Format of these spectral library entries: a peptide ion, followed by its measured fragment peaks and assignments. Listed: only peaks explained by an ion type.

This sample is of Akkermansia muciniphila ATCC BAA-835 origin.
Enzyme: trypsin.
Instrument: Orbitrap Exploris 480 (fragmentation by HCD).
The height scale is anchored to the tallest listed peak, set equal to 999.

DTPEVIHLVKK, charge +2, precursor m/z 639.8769
102.05	33 imm E
110.07	72 imm H
129.10	379 y1-H2O
130.09	106 y1-NH3
147.11	265 y1
189.09	238 a2
217.08	114 b2
275.21	104 y2
296.12	24 b3-H2O
326.17	104 int. PEV
350.22	41 int. VIH
364.23	27 int. IHL
374.28	43 y3
418.79	22 y7^2
439.26	24 int. PEVI
463.30	44 int. VIHL
483.31	22 y8^2
487.36	57 y4
522.83	57 y9-H2O^2
531.84	999 y9^2
582.36	101 y10^2
624.42	158 y5
630.87	78 precursor-H2O^2
689.40	107 int. PEVIHL
737.50	156 y6
836.57	166 y7
905.47	36 b8
965.61	115 y8
1004.54	44 b9
1062.67	274 y9
How sure: secure, 99%

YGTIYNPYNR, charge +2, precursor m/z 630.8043
136.08	500 imm Y
159.08	19 int. GT
175.12	84 y1
187.14	108 int. TI-CO
193.10	44 a2
197.13	30 int. TI-H2O
215.14	41 int. TI
221.09	148 b2
278.11	53 int. YN
289.16	29 y2
294.14	21 a3
304.13	180 b3-H2O
322.14	227 b3
407.23	51 a4
417.21	56 b4-H2O
435.22	20 b4
452.23	26 y3
511.76	17 y8-H2O^2
532.25	83 y4-NH3
540.27	19 y9-H2O^2
549.28	549 y4
580.27	21 b5-H2O
646.29	46 y5-NH3
663.32	438 y5
791.38	20 b7-H2O
809.36	39 y6-NH3
826.38	999 y6
939.47	232 y7
1040.52	86 y8
1079.53	19 y9-H2O
1080.51	14 y9-NH3
1097.54	176 y9
How sure: secure, 99%